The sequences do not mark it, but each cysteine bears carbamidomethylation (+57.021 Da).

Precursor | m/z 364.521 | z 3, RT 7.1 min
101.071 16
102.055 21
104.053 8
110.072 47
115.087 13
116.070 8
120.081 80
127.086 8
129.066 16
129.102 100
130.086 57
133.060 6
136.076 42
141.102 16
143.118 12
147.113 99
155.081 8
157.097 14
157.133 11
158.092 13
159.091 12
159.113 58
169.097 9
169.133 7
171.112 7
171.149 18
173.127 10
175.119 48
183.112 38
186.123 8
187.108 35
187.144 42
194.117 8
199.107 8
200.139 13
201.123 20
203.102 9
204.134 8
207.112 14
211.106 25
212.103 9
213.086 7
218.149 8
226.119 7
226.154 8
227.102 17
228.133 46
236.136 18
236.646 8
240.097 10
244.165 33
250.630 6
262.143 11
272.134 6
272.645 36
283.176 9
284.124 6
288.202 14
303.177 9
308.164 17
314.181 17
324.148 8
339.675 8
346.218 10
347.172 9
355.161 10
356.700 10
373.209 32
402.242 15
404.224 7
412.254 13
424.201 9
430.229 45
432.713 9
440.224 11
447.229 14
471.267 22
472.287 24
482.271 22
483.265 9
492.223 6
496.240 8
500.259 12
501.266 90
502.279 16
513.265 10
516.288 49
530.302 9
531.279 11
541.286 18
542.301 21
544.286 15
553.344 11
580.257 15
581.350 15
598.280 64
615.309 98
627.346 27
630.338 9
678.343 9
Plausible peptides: {"AGVWHHTQR": 0.90}
PTMs: none; Molecular formula: C48H70N18O12; Peptide ends: one end was not made by the enzyme
Fragment annotation: y1 175.119, y2 303.177, y3 404.224, y4 541.286, y5 678.343, y5++ 339.675, y6++ 432.713, b2 129.066, b3 228.133, y1-NH3 158.092, y4-H2O++ 262.143, y6-NH3++ 424.201, a2 101.071, a3 200.139, imm. H 110.072, imm. W 159.091

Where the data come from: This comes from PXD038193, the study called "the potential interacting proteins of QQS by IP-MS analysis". This sample is of Arabidopsis thaliana origin. Sample conditions: material: anthers; time: flower stage 12-15; genotype: wild type; extract: anti-FLAG immunoprecipitation. Digestion of the proteins employed trypsin. The instrument was LTQ, and the fragmentation method was HCD.